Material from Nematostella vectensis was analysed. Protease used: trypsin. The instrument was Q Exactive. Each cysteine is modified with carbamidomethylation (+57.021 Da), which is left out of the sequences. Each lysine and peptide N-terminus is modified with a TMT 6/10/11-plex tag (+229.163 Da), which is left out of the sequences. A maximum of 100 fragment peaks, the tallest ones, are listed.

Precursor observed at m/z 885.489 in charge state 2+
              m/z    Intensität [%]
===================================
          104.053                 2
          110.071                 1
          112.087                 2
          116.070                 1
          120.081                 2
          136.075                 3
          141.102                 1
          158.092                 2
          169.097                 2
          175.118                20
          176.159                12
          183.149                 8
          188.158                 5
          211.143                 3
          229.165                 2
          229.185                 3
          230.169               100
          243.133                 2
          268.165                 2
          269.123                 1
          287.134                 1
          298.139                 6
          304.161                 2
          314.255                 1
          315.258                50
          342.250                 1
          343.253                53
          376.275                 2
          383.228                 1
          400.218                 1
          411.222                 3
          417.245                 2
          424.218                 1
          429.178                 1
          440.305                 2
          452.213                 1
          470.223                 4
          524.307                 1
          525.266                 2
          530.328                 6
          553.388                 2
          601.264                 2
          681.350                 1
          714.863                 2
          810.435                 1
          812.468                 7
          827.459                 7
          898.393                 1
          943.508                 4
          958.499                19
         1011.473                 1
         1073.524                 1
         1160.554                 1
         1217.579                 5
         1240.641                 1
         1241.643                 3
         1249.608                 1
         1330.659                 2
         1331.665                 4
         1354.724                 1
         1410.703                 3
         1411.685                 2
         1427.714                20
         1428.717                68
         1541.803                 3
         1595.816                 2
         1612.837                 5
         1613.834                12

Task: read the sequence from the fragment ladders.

The precursor at m/z 885.489 with charge 2+ has a neutral mass of 1768.963 Da.

In the y series, reading runs from the C-terminus and begins at water plus a proton (19.018):
y1 175.118: +156.100 = R
y2 304.161: +129.043 = E
y3 417.245: +113.084 = L/I
y4 530.328: +113.083 = L/I
y? 827.459: +297.131 = an unread stretch
y? 958.499: +131.040 = M
y? 1073.524: +115.025 = D
y? 1160.554: +87.030 = S
y? 1217.579: +57.025 = G
y? 1330.659: +113.080 = L/I
y? 1427.714: +97.055 = P
Remaining mass between the last y ion and MH+: 342.26 = L/I with the terminal +229.16

Reading the b ions from the N-terminus, with a proton (1.007) as the start:
b1 343.253: +342.246 = L/I with the terminal +229.16
b2 440.305: +97.052 = P
b3 553.388: +113.083 = L/I
b? 812.468: +259.080 = a mass that would fit C(+57.02) + V, or M + Q
b? 943.508: +131.040 = M
b? 1240.641: +297.133 = an unread stretch

These singly charged ions give only part of the sequence: LPLGSDM<gap 297.133>LLER. L is written for L/I.

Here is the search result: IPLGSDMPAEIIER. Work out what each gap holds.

PAE weighs 297.132, for the gap of 297.133.
Whole peptide: calculated 1768.960 Da, measured 1768.963.

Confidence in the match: 99%
Peak identities: 104.053 Imm-M | 112.087 Imm-R-NH3 | 141.102 internal PA-CO | 158.092 y1-NH3 | 169.097 internal PA | 175.118 y1 | 183.149 internal PL-CO | 211.143 internal PL | 230.169 cleaved tag | 243.133 internal EI | 268.165 internal PLG | 287.134 y2-NH3 | 298.139 internal PAE | 304.161 y2 | 315.258 a1 | 343.253 b1 | 400.218 y3-NH3 | 411.222 internal PAEI | 417.245 y3 | 429.178 internal MPAE | 440.305 b2 | 470.223 internal PLGSD | 524.307 internal PAEII | 530.328 y4 | 553.388 b3 | 601.264 internal PLGSDM | 810.435 y7-NH3 | 812.468 b6 | 827.459 y7 | 943.508 b7 | 958.499 y8 | 1073.524 y9 | 1160.554 y10 | 1217.579 y11 | 1240.641 b10 | 1330.659 y12 | 1427.714 y13